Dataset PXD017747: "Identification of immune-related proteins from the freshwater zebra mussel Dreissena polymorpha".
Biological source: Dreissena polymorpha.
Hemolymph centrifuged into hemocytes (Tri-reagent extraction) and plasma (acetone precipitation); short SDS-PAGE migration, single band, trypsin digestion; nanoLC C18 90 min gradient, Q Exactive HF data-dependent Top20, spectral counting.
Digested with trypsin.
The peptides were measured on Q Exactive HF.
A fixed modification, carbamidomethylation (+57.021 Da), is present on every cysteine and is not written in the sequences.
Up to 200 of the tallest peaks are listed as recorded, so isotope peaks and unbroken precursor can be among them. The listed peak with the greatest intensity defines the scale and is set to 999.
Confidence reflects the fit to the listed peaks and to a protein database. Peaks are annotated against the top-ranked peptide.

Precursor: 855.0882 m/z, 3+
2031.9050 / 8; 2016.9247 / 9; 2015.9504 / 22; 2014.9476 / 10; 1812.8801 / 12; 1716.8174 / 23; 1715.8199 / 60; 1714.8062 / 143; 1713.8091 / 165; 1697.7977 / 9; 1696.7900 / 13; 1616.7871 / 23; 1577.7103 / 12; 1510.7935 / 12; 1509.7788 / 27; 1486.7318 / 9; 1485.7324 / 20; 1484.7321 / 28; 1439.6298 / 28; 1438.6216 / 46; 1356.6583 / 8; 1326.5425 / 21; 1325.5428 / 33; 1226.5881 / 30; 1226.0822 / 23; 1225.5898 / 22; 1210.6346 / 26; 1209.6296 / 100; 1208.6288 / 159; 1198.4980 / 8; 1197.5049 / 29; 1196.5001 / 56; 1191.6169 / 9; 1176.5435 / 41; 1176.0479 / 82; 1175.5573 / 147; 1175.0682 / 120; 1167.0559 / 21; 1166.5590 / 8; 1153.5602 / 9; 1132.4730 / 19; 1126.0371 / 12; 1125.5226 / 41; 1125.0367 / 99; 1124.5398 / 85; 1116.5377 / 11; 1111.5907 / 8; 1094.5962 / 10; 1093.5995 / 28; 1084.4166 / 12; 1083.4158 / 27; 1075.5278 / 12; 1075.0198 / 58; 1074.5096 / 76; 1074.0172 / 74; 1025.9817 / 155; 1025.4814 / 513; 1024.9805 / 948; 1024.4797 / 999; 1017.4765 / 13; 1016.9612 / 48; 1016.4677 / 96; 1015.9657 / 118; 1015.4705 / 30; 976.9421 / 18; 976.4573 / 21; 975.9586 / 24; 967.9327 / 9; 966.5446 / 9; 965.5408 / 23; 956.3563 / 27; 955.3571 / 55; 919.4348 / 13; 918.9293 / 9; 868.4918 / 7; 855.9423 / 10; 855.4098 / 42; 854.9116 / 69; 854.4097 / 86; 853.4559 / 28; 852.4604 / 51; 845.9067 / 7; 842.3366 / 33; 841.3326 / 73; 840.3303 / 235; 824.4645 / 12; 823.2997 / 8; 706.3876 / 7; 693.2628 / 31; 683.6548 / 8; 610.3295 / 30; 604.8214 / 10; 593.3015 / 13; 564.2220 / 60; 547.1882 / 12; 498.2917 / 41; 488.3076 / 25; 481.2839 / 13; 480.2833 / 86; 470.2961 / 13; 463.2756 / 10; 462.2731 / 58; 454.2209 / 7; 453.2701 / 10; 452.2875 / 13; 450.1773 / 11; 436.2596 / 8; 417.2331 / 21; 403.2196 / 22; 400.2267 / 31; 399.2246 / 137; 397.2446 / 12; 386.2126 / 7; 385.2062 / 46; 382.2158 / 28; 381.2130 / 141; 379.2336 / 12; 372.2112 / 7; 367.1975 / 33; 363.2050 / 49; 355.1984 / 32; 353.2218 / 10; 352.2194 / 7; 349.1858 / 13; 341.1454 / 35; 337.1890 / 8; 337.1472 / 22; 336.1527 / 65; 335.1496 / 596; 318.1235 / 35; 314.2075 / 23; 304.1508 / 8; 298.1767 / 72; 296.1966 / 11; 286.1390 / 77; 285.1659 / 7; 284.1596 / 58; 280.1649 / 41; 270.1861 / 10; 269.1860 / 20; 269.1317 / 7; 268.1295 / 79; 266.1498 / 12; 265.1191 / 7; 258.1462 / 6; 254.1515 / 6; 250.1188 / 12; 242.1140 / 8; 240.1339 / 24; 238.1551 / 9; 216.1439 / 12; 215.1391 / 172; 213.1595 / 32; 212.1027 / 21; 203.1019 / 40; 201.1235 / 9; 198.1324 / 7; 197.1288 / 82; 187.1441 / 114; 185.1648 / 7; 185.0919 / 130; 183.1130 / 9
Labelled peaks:
335.1496  y2 +CR
450.1773  y3 +D
564.2220  y4 +N
693.2628  y5 +E
840.3303  y6 +F
955.3571  y7 +D
1083.4158  y8 +Q
1196.5001  y9 +L
1325.5428  y10 +E
1438.6216  y11 +I
918.9293  y14++ +ELR
975.9586  y15++ +N
1024.4797  y16++ +P
1074.0172  y17++ +V
1124.5398  y18++ +T
1175.0682  y19++ +T
1225.5898  y20++ +T
215.1391  b2 +LT
417.2331  b4 +TT
318.1235  y2-NH3
547.1882  y4-NH3
823.2997  y6-NH3
1577.7103  y12-NH3
1015.4705  y16-H2O++
1015.9657  y16-NH3++
1166.5590  y19-NH3++
197.1288  b2-H2O
298.1767  b3-H2O
399.2246  b4-H2O
498.2917  b5-H2O
187.1441  a2
183.1130  int(TV-H2O)
185.0919  int(TT-H2O)
201.1235  int(TV)
203.1019  int(TT)
212.1027  int(PN)
286.1390  int(TTT-H2O)
304.1508  int(TTT)
341.1454  int(PNE)
403.2196  int(TTTV)
610.3295  int(PNELR)
198.1324  b2-H2O isotope
216.1439  b2 isotope
336.1527  y2 isotope
400.2267  b4-H2O isotope
841.3326  y6 isotope
842.3366  y6 2nd isotope
919.4348  y14++ isotope
956.3563  y7 isotope
976.4573  y15++ isotope
1016.4677  y16-NH3++ isotope
1016.9612  y16-NH3++ 2nd isotope
1024.9805  y16++ isotope
1025.4814  y16++ 2nd isotope
1025.9817  y16++ 3rd isotope
1074.5096  y17++ isotope
1075.0198  y17++ 2nd isotope
1075.5278  y17++ 3rd isotope
1084.4166  y8 isotope
1125.0367  y18++ isotope
1167.0559  y19-NH3++ isotope
1197.5049  y9 isotope
1198.4980  y9 2nd isotope
1226.0822  y20++ isotope
1226.5881  y20++ 2nd isotope
1326.5425  y10 isotope
1439.6298  y11 isotope
Match: LTTTVPNELRIELQDFENDCR (confidence 99%)
Calculated monoisotopic mass: 2562.2384 Da
Protein's organism: Dreissena polymorpha